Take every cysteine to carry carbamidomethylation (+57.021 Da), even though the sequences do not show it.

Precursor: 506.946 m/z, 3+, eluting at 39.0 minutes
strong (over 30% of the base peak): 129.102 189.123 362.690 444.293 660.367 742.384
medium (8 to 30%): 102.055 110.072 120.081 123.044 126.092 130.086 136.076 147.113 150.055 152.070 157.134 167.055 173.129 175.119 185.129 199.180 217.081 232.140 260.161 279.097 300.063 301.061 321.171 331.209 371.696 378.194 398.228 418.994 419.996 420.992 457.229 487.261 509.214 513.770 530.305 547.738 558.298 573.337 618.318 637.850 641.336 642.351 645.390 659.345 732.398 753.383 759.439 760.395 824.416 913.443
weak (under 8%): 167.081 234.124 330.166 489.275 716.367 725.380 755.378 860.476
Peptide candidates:
1. RVGSSATTVSEIVGR | 99%
Molecular formula: C62H111N21O23 | Theoretical neutral mass: 1517.8162 Da | From protein: Long-chain-fatty-acid--CoA ligase ACSBG1 (ACSBG1, A0ABI7Z3X1) | Protein positions: 706-720 | Neutral mass: 1517.816 Da | Residues whose order the peaks leave open: R1-S5
Fragment ions: 102.055 -> immonium E; 120.081 -> b2-NH3 2+; 175.119 -> y1; 217.081 -> internal SE; 232.140 -> y2; 321.171 -> b7-H2O 2+; 330.166 -> internal SEI; 331.209 -> y3; 371.696 -> b8-H2O 2+; 444.293 -> y4; 487.261 -> b5; 530.305 -> a6; 558.298 -> b6; 573.337 -> y5; 641.336 -> b7-H2O; 642.351 -> y6-H2O; 659.345 -> b7; 660.367 -> y6; 732.398 -> a8; 742.384 -> b8-H2O; 759.439 -> y7; 760.395 -> b8; 860.476 -> y8

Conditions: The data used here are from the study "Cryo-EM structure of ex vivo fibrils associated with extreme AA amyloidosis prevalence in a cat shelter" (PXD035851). Organism: Felis catus. enzyme=trypsin. The measurements used Q Exactive as the mass spectrometer and HCD for fragmentation.